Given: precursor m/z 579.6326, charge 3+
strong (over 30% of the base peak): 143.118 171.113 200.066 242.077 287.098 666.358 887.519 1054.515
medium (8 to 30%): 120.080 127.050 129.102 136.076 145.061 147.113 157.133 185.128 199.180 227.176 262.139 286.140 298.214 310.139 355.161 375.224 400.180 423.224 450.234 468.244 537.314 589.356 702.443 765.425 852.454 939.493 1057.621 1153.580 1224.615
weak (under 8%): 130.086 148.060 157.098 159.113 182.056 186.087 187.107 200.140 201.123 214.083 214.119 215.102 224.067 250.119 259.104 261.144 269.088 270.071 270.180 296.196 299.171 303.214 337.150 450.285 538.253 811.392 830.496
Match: (cam)-DNLIAVDSSVESFRK [0.50] / D(cam)NLIAVDSSVESFRK [0.20] / anything else [0.30]
The peaks do not settle the modification site.
Matched peaks, taking the likeliest candidate:
120.080 → imm(F)
129.102 → y1-H2O
130.086 → y1-NH3
143.118 → internal AV-CO
145.061 → a1
147.113 → y1
157.133 → internal IA-CO
159.113 → internal SV-CO
171.113 → internal AV
185.128 → internal IA
187.107 → internal SV
199.180 → internal LI-CO
215.102 → internal VD
227.176 → internal LI
259.104 → a2
269.088 → b2-H2O
270.071 → b2-NH3
286.140 → internal AVD
287.098 → b2
298.214 → internal LIA
303.214 → y2
400.180 → b3
450.285 → y3
537.314 → y4
666.358 → y5
765.425 → y6
852.454 → y7
939.493 → y8
1054.515 → y9
1153.580 → y10
1224.615 → y11

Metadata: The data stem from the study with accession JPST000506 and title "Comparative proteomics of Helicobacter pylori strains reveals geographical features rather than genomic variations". The sample: organism: Helicobacter pylori. Peptides were produced with trypsin as the protease.